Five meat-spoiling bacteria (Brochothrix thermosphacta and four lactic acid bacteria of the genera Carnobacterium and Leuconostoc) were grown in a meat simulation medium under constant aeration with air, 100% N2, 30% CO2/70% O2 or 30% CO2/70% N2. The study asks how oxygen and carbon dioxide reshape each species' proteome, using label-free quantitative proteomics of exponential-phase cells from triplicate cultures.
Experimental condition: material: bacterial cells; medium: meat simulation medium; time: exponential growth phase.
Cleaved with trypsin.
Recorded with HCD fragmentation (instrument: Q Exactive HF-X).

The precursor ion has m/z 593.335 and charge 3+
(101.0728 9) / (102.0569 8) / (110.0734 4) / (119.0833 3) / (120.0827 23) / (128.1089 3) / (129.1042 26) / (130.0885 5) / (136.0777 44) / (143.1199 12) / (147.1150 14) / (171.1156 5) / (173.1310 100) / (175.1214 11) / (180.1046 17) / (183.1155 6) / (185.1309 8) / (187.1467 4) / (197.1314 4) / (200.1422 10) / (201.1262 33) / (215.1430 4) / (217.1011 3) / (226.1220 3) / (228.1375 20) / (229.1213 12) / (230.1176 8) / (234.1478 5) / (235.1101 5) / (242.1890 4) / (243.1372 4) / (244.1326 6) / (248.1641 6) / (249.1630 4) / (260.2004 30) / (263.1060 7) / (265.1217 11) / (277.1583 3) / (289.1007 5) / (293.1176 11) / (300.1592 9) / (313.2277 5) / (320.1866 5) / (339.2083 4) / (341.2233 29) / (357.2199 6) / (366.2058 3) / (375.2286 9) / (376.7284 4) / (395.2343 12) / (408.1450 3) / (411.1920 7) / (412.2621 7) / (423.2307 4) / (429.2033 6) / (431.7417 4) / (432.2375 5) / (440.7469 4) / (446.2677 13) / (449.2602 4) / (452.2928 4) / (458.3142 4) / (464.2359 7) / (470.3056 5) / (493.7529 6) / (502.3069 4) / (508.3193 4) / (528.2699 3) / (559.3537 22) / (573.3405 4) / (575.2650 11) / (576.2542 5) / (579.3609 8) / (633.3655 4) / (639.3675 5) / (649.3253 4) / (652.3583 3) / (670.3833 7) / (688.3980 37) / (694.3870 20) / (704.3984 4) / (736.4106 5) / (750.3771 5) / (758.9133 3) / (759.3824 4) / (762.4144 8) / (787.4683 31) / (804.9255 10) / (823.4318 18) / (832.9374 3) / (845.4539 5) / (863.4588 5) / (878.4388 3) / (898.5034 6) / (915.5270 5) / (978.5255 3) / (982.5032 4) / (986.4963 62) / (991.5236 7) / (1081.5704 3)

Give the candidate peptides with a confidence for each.
IDKLYETQVELADLK
Assignment confidence: very high, 99%

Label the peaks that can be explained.
147.1150 = y1 | 260.2004 = y2 | 375.2286 = y3 | 446.2677 = y4 | 559.3537 = y5 | 688.3980 = y6 | 787.4683 = y7 | 915.5270 = y8 | 229.1213 = b2 | 357.2199 = b3 | 470.3056 = b4 | 633.3655 = b5 | 762.4144 = b6 | 863.4588 = b7 | 432.2375 = b7(2+) | 991.5236 = b8 | 129.1042 = y1-H2O | 130.0885 = y1-NH3 | 242.1890 = y2-H2O | 670.3833 = y6-H2O | 898.5034 = y8-NH3 | 449.2602 = y8-H2O(2+) | 339.2083 = b3-H2O | 452.2928 = b4-H2O | 845.4539 = b7-H2O | 423.2307 = b7-H2O(2+) | 201.1262 = a2 | 300.1592 = LAD internal | 429.2033 = ELAD internal | 101.0728 = Q immonium | 102.0569 = E immonium | 136.0777 = Y immonium

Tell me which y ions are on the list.
y1, y2, y3, y4, y5, y6, y7 and y8.

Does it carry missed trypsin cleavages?
Number missed: 1, directly after K3.